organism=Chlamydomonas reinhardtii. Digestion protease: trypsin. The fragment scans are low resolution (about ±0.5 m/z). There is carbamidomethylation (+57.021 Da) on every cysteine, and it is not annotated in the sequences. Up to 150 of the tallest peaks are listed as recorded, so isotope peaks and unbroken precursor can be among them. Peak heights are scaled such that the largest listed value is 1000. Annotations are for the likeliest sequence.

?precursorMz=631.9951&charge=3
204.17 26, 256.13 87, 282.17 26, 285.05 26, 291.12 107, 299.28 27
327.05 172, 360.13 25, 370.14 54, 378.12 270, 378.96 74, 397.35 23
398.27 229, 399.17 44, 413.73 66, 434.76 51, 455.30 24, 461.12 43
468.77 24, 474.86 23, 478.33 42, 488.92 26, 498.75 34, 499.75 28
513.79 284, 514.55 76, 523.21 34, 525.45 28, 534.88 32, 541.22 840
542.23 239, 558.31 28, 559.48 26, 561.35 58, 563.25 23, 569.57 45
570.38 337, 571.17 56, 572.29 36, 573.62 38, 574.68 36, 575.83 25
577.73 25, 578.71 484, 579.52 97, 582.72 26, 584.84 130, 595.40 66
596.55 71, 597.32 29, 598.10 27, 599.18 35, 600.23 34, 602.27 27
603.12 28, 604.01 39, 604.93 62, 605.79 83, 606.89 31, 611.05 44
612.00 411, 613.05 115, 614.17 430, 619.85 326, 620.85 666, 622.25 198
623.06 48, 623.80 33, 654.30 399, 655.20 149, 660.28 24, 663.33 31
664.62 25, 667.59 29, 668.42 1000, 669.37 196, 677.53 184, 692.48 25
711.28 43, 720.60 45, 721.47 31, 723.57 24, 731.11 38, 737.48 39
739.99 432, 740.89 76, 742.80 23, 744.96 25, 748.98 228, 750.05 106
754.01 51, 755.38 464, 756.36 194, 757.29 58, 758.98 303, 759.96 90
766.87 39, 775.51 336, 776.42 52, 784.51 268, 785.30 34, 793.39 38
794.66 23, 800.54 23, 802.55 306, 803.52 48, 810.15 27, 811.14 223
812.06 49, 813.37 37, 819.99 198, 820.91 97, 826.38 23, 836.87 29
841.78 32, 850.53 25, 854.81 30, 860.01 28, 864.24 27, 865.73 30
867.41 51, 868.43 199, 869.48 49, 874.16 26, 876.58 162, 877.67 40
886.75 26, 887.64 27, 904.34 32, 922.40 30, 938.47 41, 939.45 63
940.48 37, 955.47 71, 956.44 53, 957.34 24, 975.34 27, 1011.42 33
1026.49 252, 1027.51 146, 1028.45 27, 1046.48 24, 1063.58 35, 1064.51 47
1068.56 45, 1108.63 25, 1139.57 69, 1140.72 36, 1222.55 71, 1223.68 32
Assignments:
- y2, 204.17
- b3, 256.13
- y3, 291.12
- b4, 327.05
- y4, 378.12
- y4 M+1, 378.96
- b5, 398.27
- b5 M+1, 399.17
- b6, 455.30
- b11^2, 513.79
- y5, 541.22
- y5 M+1, 542.23
- y11^2 or b12^2, 570.38
- b13-18^2, 612.00
- b13^2, 620.85
- y6, 654.30
- y6 M+1, 655.20
- b14-18^2, 668.42
- b14^2, 677.53
- y14-18^2, 739.99
- y14^2, 748.98
- y7 or b8, 755.38
- b15^2, 758.98
- y15-18^2, 775.51
- y15^2, 784.51
- b16^2, 802.55
- y16^2, 819.99
- b9, 826.38
- y8, 868.43
- y8 M+1, 869.48
- y17^2, 876.58
- y9, 939.45
- y9 M+1, 940.48
- b10, 955.47
- b10 M+1, 956.44
- b11, 1026.49
- b11 M+1, 1027.51
- y10, 1068.56
Putative peptide: AALAAGNWAEALTLYSSGK
Certainty: firm, 99%
Modifications: none; Molecular formula: C85H132N22O27; Mass error: +0.1 ppm; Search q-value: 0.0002; Measured neutral mass: 1892.963 Da